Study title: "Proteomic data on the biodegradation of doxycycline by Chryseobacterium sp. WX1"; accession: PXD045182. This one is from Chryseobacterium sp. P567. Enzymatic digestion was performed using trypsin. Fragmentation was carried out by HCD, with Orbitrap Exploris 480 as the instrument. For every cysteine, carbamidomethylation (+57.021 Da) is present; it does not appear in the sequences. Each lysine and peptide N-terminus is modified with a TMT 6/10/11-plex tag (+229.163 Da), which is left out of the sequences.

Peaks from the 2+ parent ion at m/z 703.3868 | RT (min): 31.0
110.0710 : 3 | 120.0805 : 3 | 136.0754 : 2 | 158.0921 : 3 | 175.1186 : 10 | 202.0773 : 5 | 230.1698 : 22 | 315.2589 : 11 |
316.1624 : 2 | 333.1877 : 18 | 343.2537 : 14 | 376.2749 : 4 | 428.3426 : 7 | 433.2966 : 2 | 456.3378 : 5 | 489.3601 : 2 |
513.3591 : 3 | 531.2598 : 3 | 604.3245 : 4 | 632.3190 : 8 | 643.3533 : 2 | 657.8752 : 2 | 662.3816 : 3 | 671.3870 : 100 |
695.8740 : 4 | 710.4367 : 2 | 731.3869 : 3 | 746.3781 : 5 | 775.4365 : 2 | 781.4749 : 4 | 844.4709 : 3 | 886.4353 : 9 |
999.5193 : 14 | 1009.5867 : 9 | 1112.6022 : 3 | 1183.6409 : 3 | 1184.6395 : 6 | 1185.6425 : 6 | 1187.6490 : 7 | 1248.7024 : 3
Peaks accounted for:
y(1)	175.1186
y(3)	333.1877
y(8)	746.3781
b(1)	343.2537
b(2)	456.3378
b(3)	513.3591
y(1)-NH3	158.0921
y(3)-NH3	316.1624
y(10)-CH4SO	886.4353
y(11)-CH4SO	999.5193
b(6)-CH4SO	710.4367
b(7)-CH4SO	781.4749
b(9)-CH4SO	1009.5867
a(1)	315.2589
a(2)	428.3426
precursor-CH4SO++	671.3870
whole tag	230.1698
Top candidate: IIGM[+15.9949]GGALDSAR
Probability correct: 99%
Mods: oxidation on M4; Theoretical neutral mass: 1404.7598 Da; Precursor error: -0.5 ppm; Backbone bonds with an ion: 6 of 11; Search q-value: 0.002; Precursor neutral mass: 1404.759 Da; Order not shown by the fragments: G5-D9, S10-A11